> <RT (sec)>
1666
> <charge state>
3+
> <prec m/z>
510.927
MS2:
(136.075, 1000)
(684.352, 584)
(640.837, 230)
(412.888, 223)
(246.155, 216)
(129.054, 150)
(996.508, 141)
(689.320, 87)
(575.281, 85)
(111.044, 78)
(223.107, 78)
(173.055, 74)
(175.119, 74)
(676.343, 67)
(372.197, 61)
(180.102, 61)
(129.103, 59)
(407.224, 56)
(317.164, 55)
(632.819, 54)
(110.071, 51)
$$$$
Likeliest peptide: YSQRPPLNAEEAR
Probability: 99%
Modified residues: none | Calculated monoisotopic mass: 1529.7587 Da | Order not shown by the fragments: Q3-R4, P5-L7, A9-E11
Ions assigned:
- y1, 175.119
- y2, 246.155
- y5, 575.281
- y6, 689.320
- y9, 996.508
- y11 2+, 640.837
- y12 2+, 684.352
- a2, 223.107
- internal-SQR, 372.197
- Y immonium, 136.075

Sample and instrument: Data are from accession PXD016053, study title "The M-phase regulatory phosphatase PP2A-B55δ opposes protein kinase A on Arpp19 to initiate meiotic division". The sample analysed here came from Xenopus laevis. The proteins had been digested by trypsin. The instrument was Q Exactive Plus.